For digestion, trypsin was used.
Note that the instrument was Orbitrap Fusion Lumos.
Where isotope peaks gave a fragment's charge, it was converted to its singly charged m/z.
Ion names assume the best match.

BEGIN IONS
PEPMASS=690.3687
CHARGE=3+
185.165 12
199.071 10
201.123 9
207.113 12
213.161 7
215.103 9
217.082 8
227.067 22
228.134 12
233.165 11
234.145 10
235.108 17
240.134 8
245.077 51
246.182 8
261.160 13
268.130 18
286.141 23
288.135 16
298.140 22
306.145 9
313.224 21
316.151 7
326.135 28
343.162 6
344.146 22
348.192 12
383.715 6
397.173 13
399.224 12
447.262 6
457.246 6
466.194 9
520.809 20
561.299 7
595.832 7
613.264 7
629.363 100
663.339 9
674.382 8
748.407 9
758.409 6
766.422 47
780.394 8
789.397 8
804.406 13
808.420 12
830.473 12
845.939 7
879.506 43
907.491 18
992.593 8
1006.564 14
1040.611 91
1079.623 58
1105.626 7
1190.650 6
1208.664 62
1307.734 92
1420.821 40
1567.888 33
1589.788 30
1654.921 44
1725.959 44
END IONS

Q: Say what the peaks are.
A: {"246.182": "y_2 +VK", "629.363": "y_6", "766.422": "y_7 +H", "383.715": "y_7++", "879.506": "y_8 +L", "992.593": "y_9 +L", "1079.623": "y_10 +S", "1208.664": "y_11 +E", "1307.734": "y_12 +V", "1420.821": "y_13 +I", "1567.888": "y_14 +F", "1654.921": "y_15 +S", "1725.959": "y_16 +A", "245.077": "b_2 +ED", "344.146": "b_3 +V", "201.123": "y_4-NH3++", "748.407": "y_7-H2O", "1190.650": "y_11-H2O", "595.832": "y_11-H2O++", "227.067": "b_2-H2O", "326.135": "b_3-H2O", "397.173": "b_4-H2O", "217.082": "a_2", "316.151": "a_3", "185.165": "internal-IV-CO", "207.113": "internal-SF-CO", "213.161": "internal-IV", "215.103": "internal-DV", "233.165": "internal-FI-CO", "235.108": "internal-SF", "261.160": "internal-FI", "286.141": "internal-DVA", "288.135": "internal-ASF-H2O", "306.145": "internal-ASF", "348.192": "internal-SFI", "447.262": "internal-SFIV"}

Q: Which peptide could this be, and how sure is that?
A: {"EDVASFIVESLLHPNATVK": 0.99}

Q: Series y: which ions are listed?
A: y2, y6, y7, y8, y9, y10, y11, y12, y13, y14, y15 and y16.

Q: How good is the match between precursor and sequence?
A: The calculated m/z equals 690.3686; accordingly, the error equals +0.1 ppm.

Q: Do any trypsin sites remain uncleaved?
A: Missed sites: 0.